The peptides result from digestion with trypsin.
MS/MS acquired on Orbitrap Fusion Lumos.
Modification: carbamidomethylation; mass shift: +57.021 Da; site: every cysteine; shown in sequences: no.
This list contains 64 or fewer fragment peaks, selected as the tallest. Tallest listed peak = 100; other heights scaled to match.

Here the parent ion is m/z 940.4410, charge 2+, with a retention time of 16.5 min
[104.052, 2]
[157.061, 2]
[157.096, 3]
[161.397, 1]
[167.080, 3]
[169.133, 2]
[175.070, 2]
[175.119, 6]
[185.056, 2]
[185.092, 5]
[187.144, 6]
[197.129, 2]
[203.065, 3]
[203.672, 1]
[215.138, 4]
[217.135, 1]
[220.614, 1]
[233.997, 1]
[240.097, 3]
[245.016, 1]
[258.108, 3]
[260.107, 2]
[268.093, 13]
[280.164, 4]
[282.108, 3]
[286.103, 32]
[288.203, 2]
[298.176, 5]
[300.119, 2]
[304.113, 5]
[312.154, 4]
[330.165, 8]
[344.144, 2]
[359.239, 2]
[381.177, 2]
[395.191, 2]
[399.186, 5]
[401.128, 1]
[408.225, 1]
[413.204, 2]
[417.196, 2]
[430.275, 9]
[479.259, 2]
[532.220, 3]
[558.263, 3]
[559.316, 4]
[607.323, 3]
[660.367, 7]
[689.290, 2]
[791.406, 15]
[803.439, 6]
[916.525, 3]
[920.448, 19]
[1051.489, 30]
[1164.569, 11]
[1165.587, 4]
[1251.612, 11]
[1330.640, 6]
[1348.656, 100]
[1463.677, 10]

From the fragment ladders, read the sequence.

The precursor has m/z 940.4410 and charge 2+, which gives a neutral mass of 1878.867 Da.

y series | from C-terminus | start H2O + H+ (19.018):
y1 175.119: +156.101 = R
y2 288.203: +113.084 = L/I
y3 359.239: +71.036 = A
y4 430.275: +71.036 = A
y5 559.316: +129.041 = E
y6 660.367: +101.051 = T
y7 791.406: +131.039 = M
y8 920.448: +129.042 = E
y9 1051.489: +131.041 = M
y10 1164.569: +113.080 = L/I
y11 1251.612: +87.043 = S
y12 1348.656: +97.044 = P
y13 1463.677: +115.021 = D
Interval from the last y ion to the full peptide (MH+): 416.20 = an unread stretch

b ions read from the N-terminal end; the starting point is a proton (1.007):
b2 203.065: +202.058 = a gap (could be A + M, or D + S, in either order)
b3 304.113: +101.048 = T
b4 417.196: +113.083 = L/I
b5 532.220: +115.024 = D

Sequence with mass gaps: [202.058 Da]TLDPSLMEMTEAALR. Any L could be I.

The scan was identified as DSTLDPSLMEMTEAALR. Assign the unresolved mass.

202.058 = DS (calculated 202.059)
The whole peptide comes to 1878.870 Da, against 1878.867 measured.

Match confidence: secure
Fragment assignments: y12+ 1348.656, b3-H2O+ 286.103, y9+ 1051.489, y8+ 920.448, y7+ 791.406, y11+ 1251.612, y10+ 1164.569, y13+ 1463.677, y4+ 430.275, internal-TLD 330.165, y6+ 660.367, y12-H2O+ 1330.640, y1+ 175.119, internal-TL-CO 187.144, b3+ 304.113, b4-H2O+ 399.186, internal-PSL 298.176, internal-PS 185.092, internal-TL 215.138, internal-TLD-H2O 312.154, y5+ 559.316, internal-PSL-H2O 280.164, internal-DPS-H2O 282.108, internal-PS-H2O 167.080, internal-PS-CO 157.096, b5+ 532.220, b2+ 203.065, b2-H2O+ 185.056, y3+ 359.239, internal-DPS 300.119, b4+ 417.196, y2+ 288.203, a2+ 175.070, internal-LDPS 413.204, internal-TL-H2O 197.129, M immonium 104.052